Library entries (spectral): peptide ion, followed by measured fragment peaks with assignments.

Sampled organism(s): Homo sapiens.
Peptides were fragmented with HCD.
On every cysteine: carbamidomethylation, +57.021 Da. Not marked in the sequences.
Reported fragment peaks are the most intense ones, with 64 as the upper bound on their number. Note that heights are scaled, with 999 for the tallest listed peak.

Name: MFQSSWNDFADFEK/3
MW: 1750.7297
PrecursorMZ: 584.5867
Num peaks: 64
120.08 999 Imm-F
129.10 160 y1-18
130.07 337
130.09 124 y1-17
132.08 192
147.11 197 y1
159.09 619 Imm-W
169.08 46
170.06 107
184.07 52
187.09 168
198.09 88 QS-18 internal
199.07 58
206.10 203
211.09 73
212.07 46
216.10 80 QS internal
230.08 89 ND internal
235.11 284 DF-28 internal
240.14 81
246.12 64 SW-28 internal
249.12 64 FE-28 internal
251.12 585 a2
256.11 50 SW-18 internal
258.15 244 y2-18
259.11 49 FE-18 internal
263.10 132 DF internal
274.12 104 SW internal
276.14 172 FQ internal
276.16 119 y2
277.12 133 FE internal
279.12 187 b2
284.10 145
288.10 61
301.13 55 WN internal
314.12 46
331.11 46
334.14 194 DFA internal
343.14 63
345.16 53 FQS-18 internal
363.17 55 FQS internal
382.11 106
392.15 57 DFE internal
399.13 114
407.18 182 b3
416.16 67 WND internal
423.23 558 y3
435.18 46
463.19 76 ADFE internal
476.20 53 b4-18
494.21 67 b4
501.18 73
518.21 62
528.19 48
538.25 473 y4
545.22 49
546.20 45
563.23 67 b5-18
609.29 960 y5
701.26 53
756.36 444 y6
871.39 251 y7
968.41 85 y8-17
985.43 119 y8
Est. probability: 99%

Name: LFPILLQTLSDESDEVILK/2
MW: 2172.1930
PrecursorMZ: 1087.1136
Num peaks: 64
120.08 156 Imm-F
130.09 49 y1-17
138.06 143
147.11 160 y1
175.12 49
183.15 556 PI-28 internal
199.18 68 IL-28 internal
204.09 59
211.15 713 PI internal
227.18 134 IL internal
233.17 210 a2
242.15 47 LQ internal
260.20 214 y2
261.16 244 b2
274.10 50
324.23 999 PIL internal
358.22 351 b3
373.28 261 y3
409.32 162
437.32 536 PILL internal
443.31 131 a4
471.30 298 b4
472.36 73 y4
539.36 63
550.40 155
556.39 252 a5
565.37 316 PILLQ internal
584.39 420 b5
601.40 125 y5
648.42 56
652.45 46
667.41 47
669.47 50 a6
697.47 226 b6
716.44 48 y6
780.51 133
781.51 48
803.45 133 y7
825.53 50 b7
826.53 66
926.57 54 b8
932.50 194 y8
933.52 51
948.03 67 y17-18^2
948.53 140 y17-17^2
949.03 181 y17-17^2 M+1
957.03 415 y17^2
1047.53 238 y9
1048.52 244 y9 M+1
1049.55 62
1134.56 852 y10
1247.65 516 y11
1249.64 56
1331.65 50 y12-17
1348.70 463 y12
1441.75 59
1459.73 297 y13-17
1476.77 337 y13
1477.75 302
1589.86 312 y14
1590.83 360
1702.91 253 y15
1703.94 145
1704.90 48
Est. probability: 99%

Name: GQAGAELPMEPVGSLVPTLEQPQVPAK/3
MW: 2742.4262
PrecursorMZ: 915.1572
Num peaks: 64
129.10 74 y1-18
136.08 39
147.11 66 y1
169.13 115 PV-28 internal
171.11 42 PT-28 internal
181.10 52 PT-18 internal
186.09 58 b2
197.13 110 PV internal
199.11 65 PT internal
226.12 92 QP internal
254.15 56 PVG internal
257.13 37 b3
294.18 73 PTL-18 internal
312.19 37 PTL internal
315.21 438 y3
323.17 82
325.19 110 PQV internal
358.15 103 PME internal
371.20 42 LEQ internal
385.19 39 b5
414.27 40 y4
436.27 43
441.24 95 PTLE internal
442.23 65
481.79 113
514.23 68 b6
553.34 71 PVGSLV internal
554.27 58 PMEPV internal
569.30 166 PTLEQ internal
582.29 68
599.32 45 a7
604.34 418 y11^2
609.31 63 b7-18
610.29 95 b7-17
627.32 297 b7
639.39 349 y6
680.31 111
681.44 67
698.33 74
750.43 81 y7-17
767.45 73 y7
768.46 43
783.41 38
793.40 113
811.41 72
865.52 63
893.48 233
896.50 137 y8
910.48 121
962.58 124
984.45 175 b10
1009.57 86 y9
1070.60 41
1086.56 38
1110.63 65 y10
1180.58 38 b12
1188.68 49
1189.67 53 y11-18
1207.68 999 y11
1223.66 105
1306.61 120 b14-18
1324.63 72 b14
1437.72 68 b15
1536.79 91 b16
Est. probability: 99%

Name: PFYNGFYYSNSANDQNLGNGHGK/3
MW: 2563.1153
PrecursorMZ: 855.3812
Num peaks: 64
120.08 187 Imm-F
136.08 647 Imm-Y
202.08 90 SN internal
204.13 180 y2
217.13 999 a2
245.13 675 b2
271.10 78
283.14 86
299.14 77
319.14 132 NGF internal
341.19 142 y3
363.18 115
398.21 180 y4
408.19 193 b3
437.18 108
454.22 100 y9-17^2
463.26 171
482.20 88 FYNG internal
512.26 130 y5
522.24 147 b4
534.24 72
551.27 107
552.26 75 y6-17
562.23 112 b5-17
569.28 666 y6
577.27 75 y11^2
579.26 101 b5
600.24 73
628.24 75
656.31 75 y13^2
661.78 97
670.79 101
682.37 306 y7
683.38 80
698.33 104 a6
709.30 148 b6-17
726.32 250 b6
756.84 70 y15^2
779.39 88 y8-17
796.41 358 y8
829.86 77 y16-17^2
838.49 183
844.37 74
850.03 73
861.39 88 a7
872.36 165 b7-17
889.39 245 b7
907.44 216 y9-17
920.40 95
924.47 179 y9
1021.95 76 y19^2
1022.46 139 y10-17
1035.43 74 b8-17
1039.50 222 y10
1052.45 126 b8
1053.45 129 b8 M+1
1136.50 140 y11-17
1151.99 88 y21-17^2
1153.53 368 y11
1160.51 105 y21^2
1224.58 153 y12
1311.60 121 y13
1425.66 81 y14
1512.67 119 y15
Est. probability: 99%

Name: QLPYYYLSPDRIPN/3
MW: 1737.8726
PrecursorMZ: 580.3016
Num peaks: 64
119.05 49
120.08 67
129.07 53
129.10 43
133.06 35 y1
136.08 599 Imm-Y
169.13 46
175.12 43
185.09 41 SP internal
196.15 169
197.13 218
201.12 73 LS internal
213.09 139 y2-17
214.16 199 a2
224.14 141 b2-18
230.11 390 y2
233.13 301 PY-28 internal
242.15 56 b2
249.16 46
261.12 324 PY internal
299.14 98 YY-28 internal
322.18 81 b3-17
327.14 61 YY internal
347.68 114 y6-17^2
352.16 75
356.19 252 y6^2
369.19 232 PDR internal
396.19 81
424.19 354 PYY internal
454.28 53
456.22 131 SPDR internal
457.25 89
465.25 60
482.28 285 y4-17
484.26 68 b4-18
485.24 166 b4-17
499.30 230 y4
541.31 53
552.24 43
559.26 132
569.31 142
587.25 123 PYYY internal
597.30 109 y5-17
614.33 244 y5
619.33 50
620.32 67
637.34 48 a5
647.32 153 b5-18
648.31 165 b5-17
665.33 199 b5
672.35 41
694.36 329 y6-17
700.34 58 PYYYL internal
711.38 999 y6
715.31 71
781.39 158 y7-17
783.38 52
798.41 386 y7
800.41 89
810.39 110 b6-18
828.40 229 b6
893.48 37 y8-18
894.48 48 y8-17
911.50 69 y8
Est. probability: 99%